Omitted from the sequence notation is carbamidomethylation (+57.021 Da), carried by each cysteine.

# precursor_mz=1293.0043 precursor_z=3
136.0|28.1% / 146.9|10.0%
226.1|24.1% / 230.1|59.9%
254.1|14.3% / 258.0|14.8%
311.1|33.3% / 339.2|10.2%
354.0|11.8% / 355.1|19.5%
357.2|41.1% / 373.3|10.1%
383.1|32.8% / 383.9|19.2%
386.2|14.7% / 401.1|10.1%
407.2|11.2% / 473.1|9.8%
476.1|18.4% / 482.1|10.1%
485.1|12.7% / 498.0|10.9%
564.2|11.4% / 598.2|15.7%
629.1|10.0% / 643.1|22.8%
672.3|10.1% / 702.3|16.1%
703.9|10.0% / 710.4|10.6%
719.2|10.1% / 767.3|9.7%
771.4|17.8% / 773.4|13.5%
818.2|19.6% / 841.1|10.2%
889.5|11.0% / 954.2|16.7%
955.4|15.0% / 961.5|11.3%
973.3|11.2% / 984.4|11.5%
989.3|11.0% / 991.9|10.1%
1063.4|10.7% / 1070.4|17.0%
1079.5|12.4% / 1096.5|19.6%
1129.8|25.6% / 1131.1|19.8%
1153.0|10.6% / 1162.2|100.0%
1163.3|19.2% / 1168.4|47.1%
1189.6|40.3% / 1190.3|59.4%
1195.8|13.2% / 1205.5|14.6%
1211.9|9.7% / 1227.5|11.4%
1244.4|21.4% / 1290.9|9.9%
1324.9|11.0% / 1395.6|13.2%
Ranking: {"YM(+15.99)PGVEFLGATDSAVPCAM(+15.99)LLNLAQVLQEQLKPLK": "probable, 90%"}
Elemental formula: C173H282N42O52S3
Calculated monoisotopic mass: 3875.9875 Da
Cleavages seen: 11 of 34
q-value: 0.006
Assignments: y1 146.9, y3 357.2, y4 485.1, y5 598.2, y9 1096.5, y10 1195.8, y20(2+) 1162.2, y21(2+) 1211.9, y23(2+) 1290.9, y33(3+) 1189.6, b2 311.1, b5 564.2, y3-H2O 339.2, imm(Y) 136.0

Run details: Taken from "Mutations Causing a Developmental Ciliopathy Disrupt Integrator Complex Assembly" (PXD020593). The study covers Drosophila melanogaster and Homo sapiens. Recorded for this sample: strain: S2. Proteins were digested with trypsin. Spectra from Orbitrap Fusion. Expect fragment mass errors of up to 0.5 m/z.